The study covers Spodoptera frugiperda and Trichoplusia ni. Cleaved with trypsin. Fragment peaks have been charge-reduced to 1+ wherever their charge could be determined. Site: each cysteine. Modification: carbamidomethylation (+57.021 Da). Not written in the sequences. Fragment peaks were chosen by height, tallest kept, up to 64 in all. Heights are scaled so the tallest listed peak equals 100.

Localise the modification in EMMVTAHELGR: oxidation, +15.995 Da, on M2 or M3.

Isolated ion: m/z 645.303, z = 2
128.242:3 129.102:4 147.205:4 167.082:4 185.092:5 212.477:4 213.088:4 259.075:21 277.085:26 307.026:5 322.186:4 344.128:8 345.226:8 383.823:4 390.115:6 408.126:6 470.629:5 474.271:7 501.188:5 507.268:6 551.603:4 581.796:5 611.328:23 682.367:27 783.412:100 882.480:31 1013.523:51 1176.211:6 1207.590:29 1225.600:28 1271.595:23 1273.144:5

Compatible with b2 at 277.085, y9++ at 507.268 and y9 at 1013.523: M2. Not compatible: M3. The site is M2, that is, EM(ox)MVTAHELGR.

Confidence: 99%
Peak identities: 213.088 b2-CH4SO | 259.075 b2-H2O | 277.085 b2 | 344.128 b3-CH4SO | 345.226 y3 | 390.115 b3-H2O | 408.126 b3 | 474.271 y4 | 507.268 y9++ | 611.328 y5 | 682.367 y6 | 783.412 y7 | 882.480 y8 | 1013.523 y9